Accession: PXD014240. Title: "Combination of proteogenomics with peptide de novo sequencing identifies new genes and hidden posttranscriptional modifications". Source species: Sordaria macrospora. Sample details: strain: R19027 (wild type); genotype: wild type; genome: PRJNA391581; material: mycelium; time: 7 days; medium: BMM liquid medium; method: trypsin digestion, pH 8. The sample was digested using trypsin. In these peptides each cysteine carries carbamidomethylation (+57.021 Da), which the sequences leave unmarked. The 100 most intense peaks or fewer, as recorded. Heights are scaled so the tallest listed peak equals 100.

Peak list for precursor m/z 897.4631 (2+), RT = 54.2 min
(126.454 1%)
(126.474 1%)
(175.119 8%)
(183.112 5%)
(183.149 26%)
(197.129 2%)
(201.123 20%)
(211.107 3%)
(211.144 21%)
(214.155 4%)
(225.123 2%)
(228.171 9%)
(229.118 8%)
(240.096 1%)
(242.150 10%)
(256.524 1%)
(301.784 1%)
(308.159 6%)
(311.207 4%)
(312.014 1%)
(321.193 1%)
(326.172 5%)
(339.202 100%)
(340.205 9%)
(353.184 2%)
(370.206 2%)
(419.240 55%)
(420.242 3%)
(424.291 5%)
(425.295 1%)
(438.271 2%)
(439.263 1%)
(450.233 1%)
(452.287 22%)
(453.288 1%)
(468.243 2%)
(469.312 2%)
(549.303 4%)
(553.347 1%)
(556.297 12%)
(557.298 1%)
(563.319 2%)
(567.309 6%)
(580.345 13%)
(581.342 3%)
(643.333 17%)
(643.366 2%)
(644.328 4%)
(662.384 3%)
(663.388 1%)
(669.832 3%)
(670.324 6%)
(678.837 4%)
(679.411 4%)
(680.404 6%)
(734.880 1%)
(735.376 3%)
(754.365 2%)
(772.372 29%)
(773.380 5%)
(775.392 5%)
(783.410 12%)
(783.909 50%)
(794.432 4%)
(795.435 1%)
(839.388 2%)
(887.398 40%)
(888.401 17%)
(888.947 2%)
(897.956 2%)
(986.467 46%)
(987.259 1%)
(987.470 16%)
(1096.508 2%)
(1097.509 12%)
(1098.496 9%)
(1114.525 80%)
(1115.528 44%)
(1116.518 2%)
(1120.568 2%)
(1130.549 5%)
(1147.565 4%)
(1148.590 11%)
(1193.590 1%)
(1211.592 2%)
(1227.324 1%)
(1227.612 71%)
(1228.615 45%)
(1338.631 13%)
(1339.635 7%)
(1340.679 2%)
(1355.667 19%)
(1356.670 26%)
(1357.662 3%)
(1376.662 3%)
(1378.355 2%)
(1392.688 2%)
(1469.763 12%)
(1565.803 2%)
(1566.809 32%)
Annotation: {"175.119": "y1", "419.240": "y3", "556.297": "y4", "643.333": "y5", "772.372": "y6", "887.398": "y7", "986.467": "y8", "1114.525": "y9", "1227.612": "y10", "1355.667": "y11", "734.880": "y12²⁺", "1565.803": "y13", "783.410": "y13²⁺", "229.118": "b2", "326.172": "b3", "567.309": "b5", "680.404": "b6", "754.365": "y6-H2O", "1096.508": "y9-H2O", "1097.509": "y9-NH3", "1338.631": "y11-NH3", "669.832": "y11-NH3²⁺", "211.107": "b2-H2O", "308.159": "b3-H2O", "549.303": "b5-H2O", "662.384": "b6-H2O", "201.123": "a2", "888.947": "parent-NH3²⁺", "183.149": "int(PL-CO)", "197.129": "int(VP)", "211.144": "int(PL)", "214.155": "int(LQ-CO)", "242.150": "int(LQ)", "339.202": "int(PLQ)", "370.206": "int(QIQ)", "438.271": "int(VPLQ)", "452.287": "int(PLQI)", "580.345": "int(PLQIQ)", "679.411": "int(PLQIQV)", "340.205": "int(PLQ) 13C", "420.242": "y3 13C", "453.288": "int(PLQI) 13C", "557.298": "y4 13C", "663.388": "b6-H2O 13C", "773.380": "y6 13C", "888.401": "y7 13C", "987.470": "y8 13C", "1115.528": "y9 13C", "1228.615": "y10 13C", "1339.635": "y11-NH3 13C", "1356.670": "y11 13C", "1357.662": "y11 13C2"}
Top hit: EVPLQIQVDESHPFR
Confidence: 0.99
Mods: none | Elemental formula: C80H124N22O25 | Precursor mass error: +0.5 ppm | Intensity explained: 80% | Bond coverage: 12 of 14 | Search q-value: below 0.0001 | From protein: FAD/NAD(P)-binding domain-containing protein (SMACR_05687, A0A8S8ZW16) | Position in protein: 109-123 | Taxon: Sordaria macrospora | Measured neutral mass: 1792.912 Da | Residues the ladder does not order: E1-V2, P13-F14